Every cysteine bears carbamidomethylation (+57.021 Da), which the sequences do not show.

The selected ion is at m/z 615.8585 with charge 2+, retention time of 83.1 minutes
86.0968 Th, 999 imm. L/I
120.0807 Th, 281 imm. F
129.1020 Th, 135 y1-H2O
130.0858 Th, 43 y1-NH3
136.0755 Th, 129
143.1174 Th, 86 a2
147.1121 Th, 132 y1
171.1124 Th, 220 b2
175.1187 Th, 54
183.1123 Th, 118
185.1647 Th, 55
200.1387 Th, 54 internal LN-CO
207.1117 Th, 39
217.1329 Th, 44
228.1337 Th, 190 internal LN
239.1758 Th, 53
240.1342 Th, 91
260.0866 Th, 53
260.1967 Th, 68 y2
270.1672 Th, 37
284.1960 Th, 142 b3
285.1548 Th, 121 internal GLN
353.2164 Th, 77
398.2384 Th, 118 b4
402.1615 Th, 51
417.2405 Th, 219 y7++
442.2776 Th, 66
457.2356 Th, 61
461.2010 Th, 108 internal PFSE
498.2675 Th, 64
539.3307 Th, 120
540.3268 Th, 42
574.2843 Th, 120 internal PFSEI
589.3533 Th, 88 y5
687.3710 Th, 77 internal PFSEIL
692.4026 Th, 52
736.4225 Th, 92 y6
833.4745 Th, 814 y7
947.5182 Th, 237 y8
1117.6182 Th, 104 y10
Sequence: LGLNPFSEILK 99%
Elemental formula: C58H95N13O16
Theoretical neutral mass: 1229.7020 Da
Error: +0.4 ppm
Bond coverage: 8 of 10
Neutral mass: 1229.702 Da

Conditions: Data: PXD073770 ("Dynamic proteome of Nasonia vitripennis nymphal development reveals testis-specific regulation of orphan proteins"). Source organism: Nasonia vitripennis. Digestion of the proteins employed trypsin. Recorded on Q Exactive HF.